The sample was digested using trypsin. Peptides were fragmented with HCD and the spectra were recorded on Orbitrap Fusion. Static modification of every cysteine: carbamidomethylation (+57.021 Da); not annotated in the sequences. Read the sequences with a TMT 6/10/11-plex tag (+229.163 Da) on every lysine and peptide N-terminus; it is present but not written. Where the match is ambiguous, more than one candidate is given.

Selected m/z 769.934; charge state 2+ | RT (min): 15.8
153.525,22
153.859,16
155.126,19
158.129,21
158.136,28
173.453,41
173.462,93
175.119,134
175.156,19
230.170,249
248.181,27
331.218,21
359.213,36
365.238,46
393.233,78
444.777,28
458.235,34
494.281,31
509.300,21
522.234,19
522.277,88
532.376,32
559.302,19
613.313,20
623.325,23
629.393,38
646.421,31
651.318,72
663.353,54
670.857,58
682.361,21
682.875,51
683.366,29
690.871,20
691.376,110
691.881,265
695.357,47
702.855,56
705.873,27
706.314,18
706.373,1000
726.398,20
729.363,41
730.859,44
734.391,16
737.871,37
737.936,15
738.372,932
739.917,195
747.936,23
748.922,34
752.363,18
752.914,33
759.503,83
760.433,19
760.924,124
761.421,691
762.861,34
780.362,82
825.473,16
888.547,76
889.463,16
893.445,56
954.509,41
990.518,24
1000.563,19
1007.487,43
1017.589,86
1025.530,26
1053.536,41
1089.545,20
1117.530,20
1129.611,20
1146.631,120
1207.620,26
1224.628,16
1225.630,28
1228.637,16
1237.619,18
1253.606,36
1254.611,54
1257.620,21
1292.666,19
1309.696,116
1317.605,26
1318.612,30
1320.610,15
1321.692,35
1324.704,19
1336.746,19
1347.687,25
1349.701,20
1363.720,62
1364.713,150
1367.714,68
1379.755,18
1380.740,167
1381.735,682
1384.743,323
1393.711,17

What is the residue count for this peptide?
8 residues.

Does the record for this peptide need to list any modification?
Modifications to report: none.

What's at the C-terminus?
R (arginine).

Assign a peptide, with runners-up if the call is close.
YEEEINKR - near certain

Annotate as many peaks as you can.
175.119: y1 | 230.170: intact tag | 365.238: a1 | 393.233: b1 | 444.777: y5²⁺ | 494.281: a2 | 509.300: y6²⁺ | 522.277: b2 | 532.376: y2 | 623.325: a3 | 629.393: y3-NH3 | 646.421: y3 | 651.318: b3 | 682.875: b7²⁺ | 752.363: a4 | 759.503: y4 | 760.924: prec-H2O²⁺ | 761.421: prec-NH3²⁺ | 780.362: b4 | 888.547: y5 | 893.445: b5 | 1000.563: y6-NH3 | 1007.487: b6 | 1017.589: y6 | 1129.611: y7-NH3 | 1146.631: y7